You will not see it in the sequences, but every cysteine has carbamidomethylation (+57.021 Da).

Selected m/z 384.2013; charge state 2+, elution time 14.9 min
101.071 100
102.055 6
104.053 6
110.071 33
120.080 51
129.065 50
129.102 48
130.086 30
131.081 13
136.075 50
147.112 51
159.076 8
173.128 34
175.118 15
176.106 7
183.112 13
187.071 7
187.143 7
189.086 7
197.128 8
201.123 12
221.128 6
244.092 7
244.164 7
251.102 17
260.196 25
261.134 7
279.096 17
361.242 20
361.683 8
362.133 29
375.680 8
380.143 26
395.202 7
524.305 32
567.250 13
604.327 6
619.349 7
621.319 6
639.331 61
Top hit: GADYTIK
Conf.: 99%
Could also be: none found
Mass error: +2.5 ppm | Matched intensity: 67% | Bond coverage: 5 of 6
Labelled peaks:
101.071 100 a2
102.055 6 unknown
104.053 6 unknown
110.071 33 unknown
120.080 51 unknown
129.065 50 b2
129.102 48 y1-H2O
130.086 30 y1-NH3
131.081 13 unknown
136.075 50 imm(Y)
147.112 51 y1
159.076 8 internal AD-CO
173.128 34 unknown
175.118 15 unknown
176.106 7 unknown
183.112 13 unknown
187.071 7 internal AD
187.143 7 unknown
189.086 7 unknown
197.128 8 unknown
201.123 12 unknown
221.128 6 unknown
244.092 7 b3
244.164 7 unknown
251.102 17 internal DY-CO
260.196 25 y2
261.134 7 unknown
279.096 17 internal DY
361.242 20 y3
361.683 8 unknown
362.133 29 internal DYT-H2O
375.680 8 unknown
380.143 26 internal DYT
395.202 7 unknown
524.305 32 y4
567.250 13 unknown
604.327 6 unknown
619.349 7 unknown
621.319 6 y5-H2O
639.331 61 y5

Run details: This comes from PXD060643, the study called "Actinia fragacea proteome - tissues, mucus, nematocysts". Sample source (organism): Actinia fragacea. Sample details: extract: SDT buffer protein extract, trypsin digest. The proteins had been digested by trypsin. Analysis was carried out on Q Exactive HF.